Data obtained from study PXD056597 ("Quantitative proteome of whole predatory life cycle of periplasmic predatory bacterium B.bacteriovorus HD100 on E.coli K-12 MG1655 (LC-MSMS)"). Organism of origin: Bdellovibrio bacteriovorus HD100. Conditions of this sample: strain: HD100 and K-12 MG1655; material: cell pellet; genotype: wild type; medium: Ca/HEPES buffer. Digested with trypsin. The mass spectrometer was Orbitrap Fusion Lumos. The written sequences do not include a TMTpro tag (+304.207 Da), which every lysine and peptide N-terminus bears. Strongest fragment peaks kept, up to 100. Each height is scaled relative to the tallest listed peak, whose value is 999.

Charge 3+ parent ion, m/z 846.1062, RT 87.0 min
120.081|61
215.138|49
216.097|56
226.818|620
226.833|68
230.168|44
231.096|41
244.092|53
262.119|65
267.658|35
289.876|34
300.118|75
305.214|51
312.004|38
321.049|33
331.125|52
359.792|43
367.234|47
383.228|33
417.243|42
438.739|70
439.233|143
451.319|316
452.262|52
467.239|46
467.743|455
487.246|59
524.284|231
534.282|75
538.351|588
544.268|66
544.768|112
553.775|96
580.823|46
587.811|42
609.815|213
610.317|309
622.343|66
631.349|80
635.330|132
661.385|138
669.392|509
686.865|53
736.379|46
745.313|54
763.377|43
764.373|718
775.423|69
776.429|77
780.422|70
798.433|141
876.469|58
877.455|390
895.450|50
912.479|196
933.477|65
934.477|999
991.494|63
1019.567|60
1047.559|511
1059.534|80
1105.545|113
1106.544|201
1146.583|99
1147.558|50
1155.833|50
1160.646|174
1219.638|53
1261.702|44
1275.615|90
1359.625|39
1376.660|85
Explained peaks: 451.319 y1+ | 538.351 y2+ | 669.392 y3+ | 798.433 y4+ | 912.479 y5+ | 1059.534 y6+ | 1146.583 y7+ | 1275.615 y8+ | 1376.660 y9+ | 534.282 b2+ | 635.330 b3+ | 764.373 b4+ | 877.455 b5+ | 934.477 b6+ | 1047.559 b7+ | 1160.646 b8+ | 1261.702 b9+ | 780.422 y4-H2O+ | 895.450 y5-NH3+ | 1359.625 y9-NH3+ | 736.379 y10-H2O++ | 1019.567 a7+ | 215.138 int LT | 216.097 int NE-CO | 231.096 int TE | 244.092 int NE | 262.119 int FN | 120.081 Imm-F | 305.214 intact tag
Candidate peptides:
1. NDTEIGLLTESFNEMSK (confidence 99%)
PTMs: only the fixed ones
Formula: C97[13C]14H180N22[15N]4O38S
Error: -2.2 ppm
Cleavages seen: 15 of 16
Stretches of unproven order: N1-D2